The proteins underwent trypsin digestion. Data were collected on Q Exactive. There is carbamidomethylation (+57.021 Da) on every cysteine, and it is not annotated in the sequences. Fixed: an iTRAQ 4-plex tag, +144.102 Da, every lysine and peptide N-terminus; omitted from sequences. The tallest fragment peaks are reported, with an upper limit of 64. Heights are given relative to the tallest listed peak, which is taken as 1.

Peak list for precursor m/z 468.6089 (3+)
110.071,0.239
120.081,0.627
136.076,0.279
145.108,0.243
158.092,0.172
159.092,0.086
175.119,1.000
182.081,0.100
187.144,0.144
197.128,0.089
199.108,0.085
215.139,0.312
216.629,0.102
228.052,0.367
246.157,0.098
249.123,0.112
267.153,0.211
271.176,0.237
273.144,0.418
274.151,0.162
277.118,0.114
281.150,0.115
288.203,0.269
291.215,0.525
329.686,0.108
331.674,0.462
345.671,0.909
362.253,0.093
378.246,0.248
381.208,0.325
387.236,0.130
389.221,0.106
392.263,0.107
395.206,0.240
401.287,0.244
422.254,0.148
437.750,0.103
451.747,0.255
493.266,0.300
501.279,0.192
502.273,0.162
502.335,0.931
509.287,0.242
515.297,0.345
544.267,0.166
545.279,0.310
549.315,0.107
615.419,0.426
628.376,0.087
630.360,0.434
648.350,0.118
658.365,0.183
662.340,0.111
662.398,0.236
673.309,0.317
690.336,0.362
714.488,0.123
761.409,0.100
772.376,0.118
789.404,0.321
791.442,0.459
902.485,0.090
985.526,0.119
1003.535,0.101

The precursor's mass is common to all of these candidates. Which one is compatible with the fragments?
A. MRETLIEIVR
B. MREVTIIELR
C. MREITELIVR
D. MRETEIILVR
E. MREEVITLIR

Selected: E, MREEVITLIR.

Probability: 99%
Marked peaks:
intact tag 145.108
y1-NH3 158.092
y1 175.119
internal-IT-CO 187.144
internal-IT-H2O 197.128
internal-IT 215.139
b2^2 216.629
y2-NH3 271.176
b3^2 281.150
y2 288.203
b4^2 345.671
b5^2 395.206
y3 401.287
b6^2 451.747
b7-H2O^2 493.266
b7^2 502.273
y4 502.335
b3-NH3 544.267
y5 615.419
a4 662.340
b4-NH3 673.309
b4 690.336
y6 714.488
a5 761.409
b5-NH3 772.376
b5 789.404
b6 902.485
b7-H2O 985.526
b7 1003.535